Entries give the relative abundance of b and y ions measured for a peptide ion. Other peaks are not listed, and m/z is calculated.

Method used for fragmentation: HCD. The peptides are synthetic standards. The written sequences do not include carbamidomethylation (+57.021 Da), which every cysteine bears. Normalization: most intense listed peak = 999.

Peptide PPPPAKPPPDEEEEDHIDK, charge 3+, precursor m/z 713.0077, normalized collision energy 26
147.1128 27 y1
195.1128 243 b2
262.1397 135 y2
343.2052 54 b7^2
375.2238 54 y3
391.7316 27 b8^2
497.7715 108 b10^2
512.2827 175 y4
588.3504 81 b6
626.8140 27 b12^2
627.3097 54 y5
691.3353 27 b13^2
756.3522 27 y6
775.3363 297 y13^2
813.3701 162 b15^2
839.3837 135 y14^2
881.8996 54 b16^2
885.3948 27 y7
923.4287 175 y16^2
938.4416 54 b17^2
971.9551 999 y17^2
995.9551 27 b18^2
1020.4814 229 y18^2
1143.4800 27 y9
1355.5597 27 y11

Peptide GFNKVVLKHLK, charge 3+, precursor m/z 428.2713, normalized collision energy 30
147.1128 516 y1
199.1315 100 y3^2
205.0972 283 b2
224.1212 83 b4^2
260.1969 400 y2
319.7210 216 y5^2
369.2552 166 y6^2
397.2558 782 y3
418.7895 400 y7^2
447.2350 450 b4
482.8369 300 y8^2
525.3508 716 y4
539.8584 782 y9^2
546.3035 333 b5
613.3926 483 y10^2
638.4348 932 y5
645.3719 67 b6
737.5032 999 y6
836.5717 400 y7
964.6666 83 y8

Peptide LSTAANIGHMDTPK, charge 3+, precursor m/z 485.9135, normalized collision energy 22
201.1234 220 b2
244.1656 40 y2
345.2133 50 y3
393.1842 10 y7^2
449.7262 10 y8^2
460.2402 10 y4
506.7477 70 y9^2
542.2662 270 y10^2
558.2882 10 b6
577.7848 400 y11^2
591.2807 30 y5
628.3086 999 y12^2
671.8246 729 y13^2
728.3396 20 y6
785.3610 100 y7
898.4451 20 y8
1012.4880 30 y9
1083.5251 10 y10

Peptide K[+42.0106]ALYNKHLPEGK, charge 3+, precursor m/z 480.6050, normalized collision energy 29
147.1128 170 y1
204.1343 589 y2
215.6185 20 y4^2
242.1499 589 b2
333.1768 60 y3
340.6899 240 y6^2
355.2340 320 b3
404.7374 40 y7^2
430.2296 999 y4
449.2507 200 b7^2
461.7589 160 y8^2
505.7927 180 b8^2
518.2973 40 b4
543.2905 589 y9^2
554.3191 30 b9^2
599.8326 969 y10^2
618.8404 110 b10^2
632.3402 40 b5
635.3511 669 y11^2
647.3511 30 b11^2
680.3726 250 y6
760.4352 30 b6
808.4676 50 y7
897.4941 10 b7
922.5105 110 y8
1010.5782 80 b8
1085.5739 50 y9

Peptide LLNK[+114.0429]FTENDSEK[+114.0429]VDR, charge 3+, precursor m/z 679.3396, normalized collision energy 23
175.1190 50 y1
227.1754 300 b2
290.1459 50 y2
341.2183 90 b3
481.7305 70 y7^2
538.7520 160 y8^2
583.3562 70 b4
603.2733 80 y9^2
653.7971 170 y10^2
727.3313 260 y11^2
847.4268 120 y6
848.4003 170 y12^2
905.4218 999 y13^2
931.4500 100 b14^2
961.9637 210 y14^2
962.4537 210 y7
1076.4967 90 y8

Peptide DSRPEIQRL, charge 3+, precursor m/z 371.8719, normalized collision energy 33
132.1019 140 y1
180.0873 20 b3^2
203.0663 40 b2
288.2030 140 y2
293.1350 20 b5^2
359.1674 330 b3
378.2242 60 y6^2
416.2616 999 y3
456.2201 20 b4
456.2747 140 y7^2
499.7907 290 y8^2
529.3456 200 y4
585.2627 330 b5
658.3882 80 y5
755.4410 120 y6

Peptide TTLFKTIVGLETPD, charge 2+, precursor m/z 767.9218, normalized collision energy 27
203.1026 30 b2
231.0975 999 y2
316.1867 20 b3
332.1452 160 y3
461.1878 10 y4
463.2551 20 b4
537.8315 10 b10^2
591.3501 10 b5
602.3528 30 b11^2
631.2933 20 y6
652.8766 30 b12^2
692.3978 30 b6
730.3618 10 y7
805.4818 30 b7
904.5502 90 b8
961.5717 30 b9
1074.6558 50 b10
1203.6984 60 b11
1219.6569 10 y11
1304.7460 130 b12

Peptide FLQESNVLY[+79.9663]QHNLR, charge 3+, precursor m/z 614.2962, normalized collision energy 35
175.1190 240 y1
261.1598 220 b2
288.2030 150 y2
389.2183 30 b3
402.2459 320 y3
455.7002 220 y6^2
512.2422 420 y7^2
539.3049 430 y4
561.7764 140 y8^2
618.7979 40 y9^2
662.3139 140 y10^2
667.3634 410 y5
726.8352 30 y11^2
910.3931 919 y6
1023.4772 999 y7
1122.5455 200 y8
1236.5885 40 y9
1323.6205 170 y10